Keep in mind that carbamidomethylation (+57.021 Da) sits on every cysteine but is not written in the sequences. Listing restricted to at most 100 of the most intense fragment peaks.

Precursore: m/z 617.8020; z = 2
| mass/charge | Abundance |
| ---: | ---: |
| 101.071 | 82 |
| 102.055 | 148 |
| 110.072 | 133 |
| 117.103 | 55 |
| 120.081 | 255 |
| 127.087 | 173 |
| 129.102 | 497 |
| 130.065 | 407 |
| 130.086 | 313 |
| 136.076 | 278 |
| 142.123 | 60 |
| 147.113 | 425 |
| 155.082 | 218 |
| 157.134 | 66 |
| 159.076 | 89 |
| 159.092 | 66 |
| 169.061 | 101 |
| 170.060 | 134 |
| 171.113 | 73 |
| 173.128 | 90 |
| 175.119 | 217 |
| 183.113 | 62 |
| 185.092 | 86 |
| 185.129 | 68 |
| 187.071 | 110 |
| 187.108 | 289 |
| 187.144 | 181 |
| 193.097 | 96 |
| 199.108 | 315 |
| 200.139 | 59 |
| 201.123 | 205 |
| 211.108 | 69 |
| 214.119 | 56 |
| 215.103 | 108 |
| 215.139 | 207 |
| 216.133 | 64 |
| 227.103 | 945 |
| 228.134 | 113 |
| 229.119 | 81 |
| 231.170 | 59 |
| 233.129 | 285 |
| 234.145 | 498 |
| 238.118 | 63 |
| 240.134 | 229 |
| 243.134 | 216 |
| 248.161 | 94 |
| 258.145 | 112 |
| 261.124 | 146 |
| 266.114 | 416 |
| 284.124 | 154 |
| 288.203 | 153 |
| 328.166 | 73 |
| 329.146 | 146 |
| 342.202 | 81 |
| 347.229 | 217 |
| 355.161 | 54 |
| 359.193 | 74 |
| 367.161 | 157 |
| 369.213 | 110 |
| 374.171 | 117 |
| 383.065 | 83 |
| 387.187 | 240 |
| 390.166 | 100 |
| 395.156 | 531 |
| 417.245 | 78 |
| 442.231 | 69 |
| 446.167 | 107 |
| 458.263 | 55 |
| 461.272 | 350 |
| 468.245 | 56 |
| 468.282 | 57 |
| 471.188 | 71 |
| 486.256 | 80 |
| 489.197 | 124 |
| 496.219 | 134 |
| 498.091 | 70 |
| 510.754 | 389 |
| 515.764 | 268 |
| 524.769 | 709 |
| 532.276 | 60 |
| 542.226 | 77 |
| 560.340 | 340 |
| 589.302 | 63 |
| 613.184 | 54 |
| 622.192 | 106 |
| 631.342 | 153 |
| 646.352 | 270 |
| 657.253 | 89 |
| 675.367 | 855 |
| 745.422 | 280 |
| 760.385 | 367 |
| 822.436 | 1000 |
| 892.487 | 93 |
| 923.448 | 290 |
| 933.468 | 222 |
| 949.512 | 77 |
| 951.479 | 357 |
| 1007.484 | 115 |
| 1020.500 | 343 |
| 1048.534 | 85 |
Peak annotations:
822.436 → y7
675.367 → y6
524.769 → y9²⁺
395.156 → b4-H2O
234.145 → y2
129.102 → y1-H2O
147.113 → y1
266.114 → b3-H2O
951.479 → y8
461.272 → y4
560.340 → y5
130.086 → y1-NH3
515.764 → y9-H2O²⁺
120.081 → imm. F
933.468 → y8-H2O
347.229 → y3
284.124 → b3
102.055 → a1
329.146 → int. DVN
489.197 → int. PEFD
374.171 → int. PEF
187.071 → b2
169.061 → b2-H2O
159.076 → a2
657.253 → b6-H2O
1048.534 → y9
542.226 → b5-H2O
442.231 → int. DVNL
216.133 → y2-H2O
Possible peptides:
1. EGPEFDVNLSK, probability 0.99
Elemental formula: C54H83N13O20
Theoretical neutral mass: 1233.5877 Da
Error: +1.4 ppm
Source protein: Neuroblast differentiation-associated protein AHNAK (AHNAK, Q09666)
Residues: 1014-1024

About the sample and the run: The sample derives from Homo sapiens. Sample details: material: saliva; clinical group: healthy; fraction: 2. Fragmentation was carried out by HCD.